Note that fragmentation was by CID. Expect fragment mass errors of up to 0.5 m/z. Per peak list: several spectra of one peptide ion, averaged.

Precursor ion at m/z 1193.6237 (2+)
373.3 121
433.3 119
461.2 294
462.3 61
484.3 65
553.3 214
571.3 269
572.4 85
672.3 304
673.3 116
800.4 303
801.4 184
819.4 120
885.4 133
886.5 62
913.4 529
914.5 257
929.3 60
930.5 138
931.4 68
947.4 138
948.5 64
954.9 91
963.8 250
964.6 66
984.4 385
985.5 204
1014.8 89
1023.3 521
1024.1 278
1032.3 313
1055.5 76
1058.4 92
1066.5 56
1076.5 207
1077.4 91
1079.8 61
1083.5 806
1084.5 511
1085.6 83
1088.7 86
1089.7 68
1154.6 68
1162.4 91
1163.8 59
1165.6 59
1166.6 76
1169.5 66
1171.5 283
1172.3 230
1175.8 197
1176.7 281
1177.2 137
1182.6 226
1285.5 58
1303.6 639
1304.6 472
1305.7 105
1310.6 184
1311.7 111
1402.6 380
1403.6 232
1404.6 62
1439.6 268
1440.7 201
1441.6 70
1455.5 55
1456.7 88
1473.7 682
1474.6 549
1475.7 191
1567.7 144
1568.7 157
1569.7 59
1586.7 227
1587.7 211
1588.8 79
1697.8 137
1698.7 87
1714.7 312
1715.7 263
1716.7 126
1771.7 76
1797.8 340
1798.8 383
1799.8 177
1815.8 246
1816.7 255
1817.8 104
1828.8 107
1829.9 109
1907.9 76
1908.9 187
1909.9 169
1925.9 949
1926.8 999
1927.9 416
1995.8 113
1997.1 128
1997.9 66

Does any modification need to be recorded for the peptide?
Yes, cyclisation to pyroglutamate on Q1.

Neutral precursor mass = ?
The expression (m/z − 1.00728) × 2 evaluates to 2385.233 Da.

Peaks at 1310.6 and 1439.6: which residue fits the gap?
The two peaks differ by 129.0; this matches glutamate (E), residue mass 129.0.

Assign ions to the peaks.
461.2 = b4, 462.3 = b4 isotope, 553.3 = y5-H2O, 571.3 = y5, 572.4 = y5 isotope, 672.3 = y6 or b6, 800.4 = b7, 801.4 = b7 isotope, 819.4 = y7, 885.4 = a8, 913.4 = b8, 914.5 = b8 isotope, 929.3 = y8-H2O, 947.4 = y8, 948.5 = y8 isotope, 984.4 = b9, 985.5 = b9 isotope, 1032.3 = y18++, 1055.5 = a10, 1058.4 = y9-H2O, 1066.5 = b10-NH3, 1076.5 = y9, 1077.4 = y9 isotope, 1083.5 = b10, 1084.5 = b10 isotope, 1088.7 = y19++, 1154.6 = a11, 1165.6 = b11-NH3, 1182.6 = b11, 1285.5 = y11-H2O, 1303.6 = y11, 1304.6 = y11 isotope, 1310.6 = b12, 1311.7 = b12 isotope, 1402.6 = y12, 1403.6 = y12 isotope, 1439.6 = b13, 1440.7 = b13 isotope, 1456.7 = y13-NH3, 1473.7 = y13, 1474.6 = y13 isotope, 1567.7 = b14, 1568.7 = y14-H2O, 1586.7 = y14, 1587.7 = y14 isotope, 1697.8 = b15-NH3 or y15-NH3, 1714.7 = y15, 1715.7 = y15 isotope, 1797.8 = b16-H2O, 1798.8 = b16-H2O isotope, 1815.8 = b16, 1816.7 = b16 isotope, 1828.8 = y16, 1829.9 = y16 isotope, 1907.9 = y17-H2O, 1908.9 = y17-NH3, 1909.9 = y17-NH3 isotope, 1925.9 = y17, 1926.8 = y17 isotope

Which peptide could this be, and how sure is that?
{"Q[Gln->pyro-Glu]VIHPNQIAVVQEQFTPTPEK": 0.99}

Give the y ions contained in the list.
y5, y7, y8, y9, y11, y12, y13, y14, y15, y16, y17, y18 and y19.